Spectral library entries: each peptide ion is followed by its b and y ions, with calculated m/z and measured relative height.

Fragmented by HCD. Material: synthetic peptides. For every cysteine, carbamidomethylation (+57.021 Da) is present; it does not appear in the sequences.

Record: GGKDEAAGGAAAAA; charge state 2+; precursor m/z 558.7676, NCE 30
161.092 690 y2 / 232.129 140 y3 / 243.145 60 b3 / 303.166 50 y4 /
358.172 70 b4 / 372.170 80 b9 2+ / 407.688 660 b10 2+ / 443.207 1000 b11 2+ /
478.725 410 b12 2+ / 487.215 100 b5 / 514.244 40 b13 2+ / 558.252 280 b6 /
559.283 420 y8 / 629.289 310 b7 / 686.310 50 b8 / 743.332 220 b9 /
814.369 570 b10 / 885.406 850 b11 / 956.443 690 b12

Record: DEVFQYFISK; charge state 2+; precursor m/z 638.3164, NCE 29
147.113 110 y1 / 234.145 190 y2 / 245.077 1000 b2 / 344.145 220 b3 /
347.229 80 y3 / 466.747 40 y7 2+ / 491.214 20 b4 / 494.297 120 y4 /
657.361 250 y5 / 785.419 230 y6 / 929.404 10 b7 / 932.488 660 y7 /
1031.556 210 y8

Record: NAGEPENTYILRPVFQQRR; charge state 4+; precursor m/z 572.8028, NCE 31
175.119 90 y1 / 186.087 190 b2 / 243.109 60 b3 / 372.151 30 b4 /
465.767 10 y7 2+ / 526.307 10 y12 3+ / 600.360 20 y9 2+ / 607.336 40 y14 3+ /
639.687 1000 y15 3+ / 656.902 30 y10 2+ / 682.701 20 y16 3+ / 701.708 170 y17 3+ /
705.364 40 b18 3+ / 725.387 30 y18 3+ / 738.433 40 y11 2+ / 788.957 30 y12 2+ /
845.979 50 y13 2+ / 851.433 20 b15 2+ / 910.500 40 y14 2+ / 959.026 50 y15 2+

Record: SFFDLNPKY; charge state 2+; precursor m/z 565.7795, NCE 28
182.081 50 y1 / 235.108 370 b2 / 310.176 30 y2 / 382.176 30 b3 /
407.229 280 y3 / 448.729 60 y7 2+ / 497.203 40 b4 / 521.272 90 y4 /
522.263 40 y8 2+ / 610.287 10 b5 / 634.356 160 y5 / 724.330 20 b6 /
749.383 290 y6 / 896.451 1000 y7 / 1043.520 10 y8

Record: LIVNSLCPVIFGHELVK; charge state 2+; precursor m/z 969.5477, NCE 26
147.113 52 y1 / 227.175 381 b2 / 246.181 52 y2 / 326.244 72 b3 /
359.265 52 y3 / 440.287 62 b4 / 488.308 31 y4 / 527.319 227 b5 /
569.835 21 y10 2+ / 625.367 52 y5 / 640.403 103 b6 / 649.850 62 y11 2+ /
682.388 206 y6 / 749.908 52 y13 2+ / 800.433 103 b7 / 806.929 134 y14 2+ /
829.457 330 y7 / 856.464 237 y15 2+ / 913.006 31 y16 2+ / 1041.609 31 y9 /
1109.639 31 b10 / 1138.662 1000 y10 / 1298.693 619 y11 / 1411.777 196 y12 /
1498.809 144 y13 / 1579.830 31 b14 / 1612.852 103 y14 / 1692.914 31 b15 /
1711.920 72 y15

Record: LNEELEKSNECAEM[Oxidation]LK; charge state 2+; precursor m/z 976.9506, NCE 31
147.113 190 y1 / 228.134 270 b2 / 260.197 480 y2 / 357.177 500 b3 /
407.232 190 y3 / 486.219 660 b4 / 599.304 210 b5 / 607.312 200 y5 /
728.346 220 b6 / 767.343 180 y6 / 798.866 140 y13 2+ / 863.387 180 y14 2+ /
943.473 170 b8 / 1010.428 260 y8 / 1097.460 1000 y9 / 1225.555 530 y10 /
1354.598 200 y11

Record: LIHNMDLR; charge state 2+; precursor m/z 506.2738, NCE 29
175.119 80 y1 / 227.175 30 b2 / 288.203 820 y2 / 364.234 150 b3 /
393.190 1000 y6 2+ / 403.230 20 y3 / 449.732 120 y7 2+ / 478.277 60 b4 /
534.270 90 y4 / 609.318 10 b5 / 648.313 420 y5 / 724.345 110 b6 /
785.372 410 y6 / 898.456 20 y7

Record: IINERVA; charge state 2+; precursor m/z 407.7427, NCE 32
227.175 50 b2 / 345.224 70 y3 / 474.267 70 y4 / 588.310 1000 y5 /
701.394 380 y6

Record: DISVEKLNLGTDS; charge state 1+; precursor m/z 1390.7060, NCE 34
229.118 290 b2 / 316.150 660 b3 / 415.219 200 b4 / 492.230 40 y5 /
544.261 410 b5 / 606.273 30 y6 / 672.356 180 b6 / 719.357 30 y7 /
785.440 1000 b7 / 847.452 260 y8 / 899.483 490 b8 / 976.495 150 y9 /
1012.567 310 b9 / 1069.589 50 b10 / 1075.563 40 y10 / 1162.595 40 y11 /
1170.636 20 b11 / 1275.679 40 y12 / 1285.663 60 b12

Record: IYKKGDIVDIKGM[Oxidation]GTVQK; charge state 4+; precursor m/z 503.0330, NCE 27
147.113 120 y1 / 275.171 30 y2 / 277.155 100 b2 / 353.200 200 b6 2+ /
368.687 20 y7 2+ / 374.240 20 y3 / 397.885 40 y11 3+ / 409.742 80 b7 2+ /
432.734 130 y8 2+ / 435.580 20 y12 3+ / 459.276 110 b8 2+ / 489.276 630 y9 2+ /
493.274 10 b13 3+ / 516.790 270 b9 2+ / 532.309 40 y5 / 535.627 40 y15 3+ /
545.964 30 b15 3+ / 546.790 600 y10 2+ / 573.332 60 b10 2+ / 578.326 620 y16 3+ /
578.987 250 b16 3+ / 596.324 360 y11 2+ / 621.673 30 b17 3+ / 632.680 1000 y17 3+ /
637.379 20 b11 2+ / 652.866 120 y12 2+ / 705.393 130 b6 / 736.366 120 y7 /
738.890 70 y14 2+ / 739.408 40 b13 2+ / 802.937 110 y15 2+ / 818.477 80 b7 /
864.461 30 y8 / 867.977 60 b16 2+ / 1032.572 20 b9

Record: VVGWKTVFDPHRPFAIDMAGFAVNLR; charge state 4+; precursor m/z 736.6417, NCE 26
175.119 136 y1 / 199.144 45 b2 / 256.166 45 b3 / 288.203 45 y2 /
360.214 68 y6 2+ / 402.246 205 y3 / 489.763 23 y9 2+ / 501.314 477 y4 /
570.340 23 b5 / 572.352 636 y5 / 579.979 45 b15 3+ / 638.005 45 y17 3+ /
656.016 477 b17 3+ / 676.348 23 y18 3+ / 699.696 114 b18 3+ / 711.886 45 b12 2+ /
712.871 23 y13 2+ / 719.420 273 y6 / 723.375 182 b19 3+ / 742.382 136 b20 3+ /
760.412 45 b13 2+ / 776.441 1000 y7 / 791.405 23 b21 3+ / 792.076 23 y21 3+ /
815.084 45 b22 3+ / 847.478 364 y8 / 869.465 136 b15 2+ / 915.808 68 y24 3+ /
926.007 114 b16 2+ / 956.504 91 y17 2+ / 978.519 68 y9 / 983.520 682 b17 2+ /
1014.018 45 y18 2+ / 1032.551 386 b9 / 1049.041 205 b18 2+ / 1084.559 114 b19 2+ /
1093.546 91 y10 / 1113.070 273 b20 2+

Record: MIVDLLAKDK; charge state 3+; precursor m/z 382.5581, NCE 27
147.113 110 y1 / 231.140 40 y4 2+ / 245.132 280 b2 / 262.140 290 y2 /
287.682 50 y5 2+ / 344.224 240 y6 2+ / 390.235 260 y3 / 401.737 230 y7 2+ /
442.767 40 b8 2+ / 451.271 780 y8 2+ / 459.227 120 b4 / 461.272 1000 y4 /
507.813 250 y9 2+ / 572.311 20 b5 / 574.356 620 y5 / 687.440 460 y6 /
756.432 20 b7 / 802.467 900 y7 / 901.535 150 y8